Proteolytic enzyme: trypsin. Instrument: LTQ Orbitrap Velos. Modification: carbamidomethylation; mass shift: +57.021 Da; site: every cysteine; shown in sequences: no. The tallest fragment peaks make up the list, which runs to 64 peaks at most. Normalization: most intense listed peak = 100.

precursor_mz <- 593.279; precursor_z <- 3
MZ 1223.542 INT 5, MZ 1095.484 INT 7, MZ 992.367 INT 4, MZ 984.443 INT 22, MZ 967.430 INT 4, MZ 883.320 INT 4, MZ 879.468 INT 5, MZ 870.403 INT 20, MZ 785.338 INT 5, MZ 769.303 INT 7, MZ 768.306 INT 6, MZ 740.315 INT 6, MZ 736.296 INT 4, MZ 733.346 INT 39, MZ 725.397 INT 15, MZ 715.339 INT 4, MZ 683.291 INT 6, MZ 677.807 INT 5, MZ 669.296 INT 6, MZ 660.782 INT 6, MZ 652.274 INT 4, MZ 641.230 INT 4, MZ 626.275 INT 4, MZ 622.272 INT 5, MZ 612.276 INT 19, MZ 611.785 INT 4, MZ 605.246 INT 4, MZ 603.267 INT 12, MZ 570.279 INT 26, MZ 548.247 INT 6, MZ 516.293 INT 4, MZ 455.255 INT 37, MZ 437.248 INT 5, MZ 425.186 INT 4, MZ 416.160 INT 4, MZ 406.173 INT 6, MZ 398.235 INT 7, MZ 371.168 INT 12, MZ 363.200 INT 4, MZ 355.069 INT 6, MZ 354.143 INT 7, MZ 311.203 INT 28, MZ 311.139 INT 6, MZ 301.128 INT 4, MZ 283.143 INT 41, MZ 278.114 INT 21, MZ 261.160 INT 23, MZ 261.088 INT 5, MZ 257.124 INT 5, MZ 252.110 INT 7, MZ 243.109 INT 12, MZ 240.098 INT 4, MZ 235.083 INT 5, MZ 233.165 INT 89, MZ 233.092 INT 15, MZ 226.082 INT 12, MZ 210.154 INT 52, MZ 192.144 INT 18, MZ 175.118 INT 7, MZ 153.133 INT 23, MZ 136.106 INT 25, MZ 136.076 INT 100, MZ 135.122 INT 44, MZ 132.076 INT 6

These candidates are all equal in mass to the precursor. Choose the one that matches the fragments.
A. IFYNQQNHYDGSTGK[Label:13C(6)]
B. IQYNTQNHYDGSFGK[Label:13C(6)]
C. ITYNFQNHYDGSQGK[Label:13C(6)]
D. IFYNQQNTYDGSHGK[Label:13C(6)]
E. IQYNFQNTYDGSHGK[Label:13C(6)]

Option: A; peptide: IFYNQQNHYDGSTGK[Label:13C(6)].

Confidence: 0.99
Annotation: y1 +K[Label:13C(6)] at 153.133, y2 +G at 210.154, y3 +T at 311.203, y4 +S at 398.235, y5 +G at 455.255, y6 +D at 570.279, y7 +Y at 733.346, y8 +H at 870.403, y9 +N at 984.443, y12^2 +NQQ at 677.807, b2 +IF at 261.160, y1-18 at 135.122, y1-17 at 136.106, y2-18 at 192.144, y5-18 at 437.248, y7-18 at 715.339, y9-17 at 967.430, y10-17 at 1095.484, y10-17^2 at 548.247, y11-17 at 1223.542, y11-18^2 at 611.785, y11-17^2 at 612.276, y12-17^2 at 669.296, a2 at 233.165, NQ internal at 243.109, NH internal at 252.110, QQ internal at 257.124, YN internal at 278.114, FY-28 internal at 283.143, HY internal at 301.128, FY internal at 311.139, NQQ internal at 371.168, YNQ internal at 406.173, HYD internal at 416.160, imm Y at 136.076